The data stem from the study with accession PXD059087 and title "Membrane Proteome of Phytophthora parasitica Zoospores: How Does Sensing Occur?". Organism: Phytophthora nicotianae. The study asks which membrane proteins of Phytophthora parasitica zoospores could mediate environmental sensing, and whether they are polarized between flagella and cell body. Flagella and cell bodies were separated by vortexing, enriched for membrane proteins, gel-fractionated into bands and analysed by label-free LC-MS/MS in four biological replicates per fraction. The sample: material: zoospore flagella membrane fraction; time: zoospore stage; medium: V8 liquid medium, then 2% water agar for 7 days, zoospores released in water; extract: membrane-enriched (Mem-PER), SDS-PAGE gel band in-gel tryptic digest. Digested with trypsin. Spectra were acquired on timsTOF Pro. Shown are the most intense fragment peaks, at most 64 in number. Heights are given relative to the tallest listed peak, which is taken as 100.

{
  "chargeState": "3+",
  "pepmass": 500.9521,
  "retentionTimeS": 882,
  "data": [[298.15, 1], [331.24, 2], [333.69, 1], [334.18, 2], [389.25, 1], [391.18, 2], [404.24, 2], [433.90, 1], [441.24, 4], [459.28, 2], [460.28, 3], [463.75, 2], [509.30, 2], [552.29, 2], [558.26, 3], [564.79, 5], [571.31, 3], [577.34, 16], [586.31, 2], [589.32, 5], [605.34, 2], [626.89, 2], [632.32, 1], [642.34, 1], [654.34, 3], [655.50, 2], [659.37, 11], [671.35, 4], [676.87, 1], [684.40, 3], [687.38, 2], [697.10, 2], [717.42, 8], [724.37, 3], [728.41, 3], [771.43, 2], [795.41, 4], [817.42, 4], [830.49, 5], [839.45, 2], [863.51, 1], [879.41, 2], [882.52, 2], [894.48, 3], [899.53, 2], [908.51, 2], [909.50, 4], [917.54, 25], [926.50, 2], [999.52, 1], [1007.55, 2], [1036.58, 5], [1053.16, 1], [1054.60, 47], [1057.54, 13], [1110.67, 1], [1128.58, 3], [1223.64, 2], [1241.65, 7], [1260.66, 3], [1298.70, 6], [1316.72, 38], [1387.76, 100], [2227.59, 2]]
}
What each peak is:
331.24 → y3 +AIK
460.28 → y4 +E
589.32 → y5 +E
717.42 → y6 +K
830.49 → y7 +L
917.54 → y8 +S
1054.60 → y9 +H
577.34 → y10^2+ +V
1316.72 → y11 +Y
1387.76 → y12 +A
671.35 → b6
1241.65 → b11
571.31 → y5-H2O
899.53 → y8-H2O
1036.58 → y9-H2O
1298.70 → y11-H2O
1223.64 → b11-H2O
334.18 → int. AYV
Sequences that fit:
- IAYVHSLKEEAIK	0.99
Modified residues: none
Monoisotopic mass: 1499.8348 Da
Error: -0.2 ppm
Cleavages seen: 11 of 12
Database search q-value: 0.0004
Observed mass: 1499.834 Da